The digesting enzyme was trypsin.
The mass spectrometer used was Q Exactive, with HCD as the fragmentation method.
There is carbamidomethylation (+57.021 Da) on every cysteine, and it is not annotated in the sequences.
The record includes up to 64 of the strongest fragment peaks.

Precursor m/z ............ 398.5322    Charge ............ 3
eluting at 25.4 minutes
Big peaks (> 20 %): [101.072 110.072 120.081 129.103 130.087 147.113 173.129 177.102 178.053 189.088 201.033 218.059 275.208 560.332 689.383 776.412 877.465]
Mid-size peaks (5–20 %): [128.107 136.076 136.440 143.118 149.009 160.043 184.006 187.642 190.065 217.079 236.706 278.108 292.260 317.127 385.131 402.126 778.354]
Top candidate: GCVTSEADVKK
Confidence: almost certain
Modified residues: only the fixed ones; Cleavages seen: 8 of 10; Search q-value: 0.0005; Observed mass: 1192.575 Da
Matched peaks:
ion	m/z
y1	147.113
y2	275.208
y3(2+)	187.642
y5	560.332
y6	689.383
y7	776.412
y8	877.465
b2	218.059
b3	317.127
y1-H2O	129.103
y1-NH3	130.087
a2	190.065